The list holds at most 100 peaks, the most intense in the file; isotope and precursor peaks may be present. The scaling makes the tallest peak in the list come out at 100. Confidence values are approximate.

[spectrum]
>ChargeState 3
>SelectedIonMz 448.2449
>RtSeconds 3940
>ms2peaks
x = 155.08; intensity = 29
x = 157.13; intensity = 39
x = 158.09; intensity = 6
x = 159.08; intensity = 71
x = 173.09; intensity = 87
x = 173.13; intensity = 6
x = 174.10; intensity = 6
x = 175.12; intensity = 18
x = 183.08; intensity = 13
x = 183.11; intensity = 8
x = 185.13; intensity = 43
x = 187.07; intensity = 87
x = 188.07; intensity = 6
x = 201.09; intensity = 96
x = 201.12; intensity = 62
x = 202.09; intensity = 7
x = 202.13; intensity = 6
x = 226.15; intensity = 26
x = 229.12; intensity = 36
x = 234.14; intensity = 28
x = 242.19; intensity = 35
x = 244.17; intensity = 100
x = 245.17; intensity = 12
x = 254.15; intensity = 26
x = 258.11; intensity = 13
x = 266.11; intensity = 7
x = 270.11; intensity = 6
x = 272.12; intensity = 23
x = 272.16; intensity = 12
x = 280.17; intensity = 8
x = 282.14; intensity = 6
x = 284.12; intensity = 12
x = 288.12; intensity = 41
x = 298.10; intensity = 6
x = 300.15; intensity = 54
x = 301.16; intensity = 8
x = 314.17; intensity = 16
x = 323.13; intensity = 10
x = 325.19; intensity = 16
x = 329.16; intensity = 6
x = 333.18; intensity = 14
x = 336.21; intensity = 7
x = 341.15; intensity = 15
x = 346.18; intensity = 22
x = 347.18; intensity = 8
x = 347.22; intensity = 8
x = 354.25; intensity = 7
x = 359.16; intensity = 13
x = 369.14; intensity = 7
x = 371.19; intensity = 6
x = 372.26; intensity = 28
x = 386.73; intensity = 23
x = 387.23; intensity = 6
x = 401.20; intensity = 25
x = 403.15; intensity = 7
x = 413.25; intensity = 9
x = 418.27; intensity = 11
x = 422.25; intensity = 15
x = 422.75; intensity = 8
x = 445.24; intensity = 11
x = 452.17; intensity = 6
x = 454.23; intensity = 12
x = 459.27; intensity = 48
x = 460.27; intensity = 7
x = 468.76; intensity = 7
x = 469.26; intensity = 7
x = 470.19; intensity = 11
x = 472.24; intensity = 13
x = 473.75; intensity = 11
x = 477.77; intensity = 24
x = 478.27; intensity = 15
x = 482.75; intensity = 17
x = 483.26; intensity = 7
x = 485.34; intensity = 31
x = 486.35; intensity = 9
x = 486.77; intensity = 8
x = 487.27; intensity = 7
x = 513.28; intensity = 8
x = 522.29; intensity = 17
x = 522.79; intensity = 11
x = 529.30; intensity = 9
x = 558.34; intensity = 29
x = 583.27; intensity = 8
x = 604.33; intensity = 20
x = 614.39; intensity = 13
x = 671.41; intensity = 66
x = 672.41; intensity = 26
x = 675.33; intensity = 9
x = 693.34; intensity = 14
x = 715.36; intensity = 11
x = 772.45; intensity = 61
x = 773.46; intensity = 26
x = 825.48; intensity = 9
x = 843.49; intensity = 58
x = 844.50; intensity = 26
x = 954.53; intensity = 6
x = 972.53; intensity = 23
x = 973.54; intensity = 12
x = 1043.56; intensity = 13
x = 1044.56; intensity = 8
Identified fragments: 244.17 -> y2, 372.26 -> y3, 485.34 -> y4, 614.39 -> y5, 671.41 -> y6, 336.21 -> y6++, 772.45 -> y7, 386.73 -> y7++, 843.49 -> y8, 422.25 -> y8++, 972.53 -> y9, 486.77 -> y9++, 1043.56 -> y10, 522.29 -> y10++, 187.07 -> b2, 300.15 -> b3, 371.19 -> b4, 226.15 -> y2-H2O, 354.25 -> y3-H2O, 825.48 -> y8-H2O, 413.25 -> y8-H2O++, 954.53 -> y9-H2O, 477.77 -> y9-H2O++, 513.28 -> y10-H2O++, 282.14 -> b3-H2O, 159.08 -> a2, 272.16 -> a3, 270.11 -> int TGE-H2O, 272.12 -> int AEA, 288.12 -> int TGE, 314.17 -> int LAE, 359.16 -> int EATG, 401.20 -> int TGEL, 188.07 -> b2 isotope, 245.17 -> y2 isotope, 301.16 -> b3 isotope, 387.23 -> y7++ isotope, 422.75 -> y8++ isotope, 478.27 -> y9-H2O++ isotope, 486.35 -> y4 isotope, 487.27 -> y9++ isotope, 522.79 -> y10++ isotope, 672.41 -> y6 isotope, 773.46 -> y7 isotope, 844.50 -> y8 isotope, 973.54 -> y9 isotope, 1044.56 -> y10 isotope
Best candidate: ADLAEATGELKPK
Match probability: 0.99
Molecular formula: C58H99N15O21
Calculated mass: 1341.7140 Da
Taxon: Ruegeria pomeroyi
Neutral mass: 1341.713 Da

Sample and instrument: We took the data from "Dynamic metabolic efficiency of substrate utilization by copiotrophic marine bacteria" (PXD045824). The study covers Alteromonas macleodii and Ruegeria pomeroyi DSS-3. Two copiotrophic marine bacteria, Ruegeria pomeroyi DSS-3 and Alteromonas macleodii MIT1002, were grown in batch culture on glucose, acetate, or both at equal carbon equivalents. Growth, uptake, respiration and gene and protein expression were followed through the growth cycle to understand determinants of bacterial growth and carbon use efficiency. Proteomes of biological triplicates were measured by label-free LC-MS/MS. Sample conditions: strain: DSS-3; material: cells; medium: acetate. The proteins had been digested by trypsin. Source instrument: Orbitrap Fusion.